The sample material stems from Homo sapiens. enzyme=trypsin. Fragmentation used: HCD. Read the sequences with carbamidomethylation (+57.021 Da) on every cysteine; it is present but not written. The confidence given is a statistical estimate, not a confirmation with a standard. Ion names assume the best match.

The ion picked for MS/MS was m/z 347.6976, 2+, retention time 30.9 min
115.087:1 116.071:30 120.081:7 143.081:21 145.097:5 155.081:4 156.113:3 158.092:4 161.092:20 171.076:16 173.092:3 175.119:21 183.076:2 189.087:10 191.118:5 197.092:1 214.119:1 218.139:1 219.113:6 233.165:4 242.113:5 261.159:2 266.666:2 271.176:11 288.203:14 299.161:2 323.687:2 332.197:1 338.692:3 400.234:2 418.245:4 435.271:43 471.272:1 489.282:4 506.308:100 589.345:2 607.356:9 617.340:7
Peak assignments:
120.081  immonium F
145.097  int(TA-CO)
155.081  int(TA-H2O)
158.092  y1-NH3
161.092  a2
171.076  b2-H2O
173.092  int(TA)
175.119  y1
189.087  b2
191.118  int(AF-CO)
219.113  int(AF)
233.165  int(FL-CO)
242.113  b3-H2O
261.159  int(FL)
271.176  y2-NH3
288.203  y2
332.197  int(AFL)
338.692  precursor-H2O^2+
418.245  y3-NH3
435.271  y3
489.282  y4-NH3
506.308  y4
589.345  y5-H2O
607.356  y5
Proposed peptides:
1. STAFLR (very high)
Modified residues: none; Calculated monoisotopic mass: 693.3810 Da; Error: -0.5 ppm; Intensity explained: 80%; Bond coverage: 5 of 5; Source protein: Regenerating islet-derived protein 3-alpha (REG3A, Q06141); Protein's organism: Homo sapiens; Observed mass: 693.381 Da; Stretches of unproven order: none